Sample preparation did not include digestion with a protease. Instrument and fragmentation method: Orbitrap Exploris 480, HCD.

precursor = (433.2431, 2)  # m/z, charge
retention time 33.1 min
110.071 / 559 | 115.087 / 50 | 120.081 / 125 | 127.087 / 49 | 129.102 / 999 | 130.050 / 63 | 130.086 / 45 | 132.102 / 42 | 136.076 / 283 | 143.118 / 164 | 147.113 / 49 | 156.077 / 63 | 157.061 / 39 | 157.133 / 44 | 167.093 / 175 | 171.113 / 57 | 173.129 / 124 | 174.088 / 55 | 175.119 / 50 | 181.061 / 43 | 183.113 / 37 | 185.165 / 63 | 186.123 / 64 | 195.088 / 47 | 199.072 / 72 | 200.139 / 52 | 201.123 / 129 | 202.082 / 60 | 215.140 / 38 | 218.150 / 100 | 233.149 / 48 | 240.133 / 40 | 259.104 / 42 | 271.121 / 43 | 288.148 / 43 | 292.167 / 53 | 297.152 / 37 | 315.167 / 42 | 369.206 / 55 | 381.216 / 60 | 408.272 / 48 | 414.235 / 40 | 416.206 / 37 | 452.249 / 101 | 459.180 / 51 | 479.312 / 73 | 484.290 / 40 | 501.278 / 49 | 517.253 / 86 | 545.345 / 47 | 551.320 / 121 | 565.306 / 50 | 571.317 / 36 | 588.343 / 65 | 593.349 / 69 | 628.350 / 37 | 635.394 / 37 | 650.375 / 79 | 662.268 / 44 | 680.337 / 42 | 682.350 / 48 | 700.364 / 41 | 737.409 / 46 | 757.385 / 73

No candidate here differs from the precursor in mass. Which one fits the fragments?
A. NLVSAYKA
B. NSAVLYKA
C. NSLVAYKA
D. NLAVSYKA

C, NSLVAYKA. Matched fragment ions of the b and y series: 4 for A, 3 for B, 7 for C and 2 for D.

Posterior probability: 99%
What each peak is: immonium Y at 136.076 | a2 at 174.088 | y2-H2O at 200.139 | y2-NH3 at 201.123 | b2 at 202.082 | y2 at 218.150 | b3 at 315.167 | y3 at 381.216 | b4 at 414.235 | y4 at 452.249 | y5 at 551.320